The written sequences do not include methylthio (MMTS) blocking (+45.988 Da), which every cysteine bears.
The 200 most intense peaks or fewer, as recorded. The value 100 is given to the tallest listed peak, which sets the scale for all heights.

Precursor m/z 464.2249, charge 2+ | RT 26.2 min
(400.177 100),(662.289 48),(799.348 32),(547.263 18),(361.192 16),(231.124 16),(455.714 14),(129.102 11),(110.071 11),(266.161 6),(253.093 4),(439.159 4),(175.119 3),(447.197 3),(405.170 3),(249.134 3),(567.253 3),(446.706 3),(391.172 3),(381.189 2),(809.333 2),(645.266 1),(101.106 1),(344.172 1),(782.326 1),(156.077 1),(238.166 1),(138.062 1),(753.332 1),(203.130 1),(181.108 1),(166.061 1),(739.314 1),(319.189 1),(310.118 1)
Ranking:
* KHDGEWR (0.99)
PTMs: none
Calculated monoisotopic mass: 926.4359 Da
Error: -0.7 ppm
Share of listed intensity explained: 81%
Precursor neutral mass: 926.435 Da
Assignments:
101.106 → a1
110.071 → imm. H
175.119 → y1
238.166 → a2
249.134 → b2-NH3
253.093 → internal-HD
266.161 → b2
344.172 → y2-NH3
381.189 → b3
391.172 → y6-H2O++
400.177 → y6++
439.159 → internal-HDGE
455.714 → precursor-NH3++
547.263 → y4
567.253 → b5
645.266 → y5-NH3
662.289 → y5
753.332 → b6
782.326 → y6-NH3
799.348 → y6

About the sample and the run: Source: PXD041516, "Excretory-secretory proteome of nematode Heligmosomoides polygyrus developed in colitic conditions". The sample comes from Heligmosomoides polygyrus bakeri. The study compares the excretory-secretory proteins of Heligmosomoides polygyrus bakeri fourth-stage larvae, males and females, that developed in mice with dextran sulphate sodium-induced colitis or in untreated control mice. Larvae were collected six days after infection, cultured by sex, and their secreted proteins identified by LC-MS/MS. Sample conditions: material: excretory-secretory products; time: L4 stage (6 days post infection). Peptides were produced with trypsin as the protease. Run on LTQ Orbitrap Elite.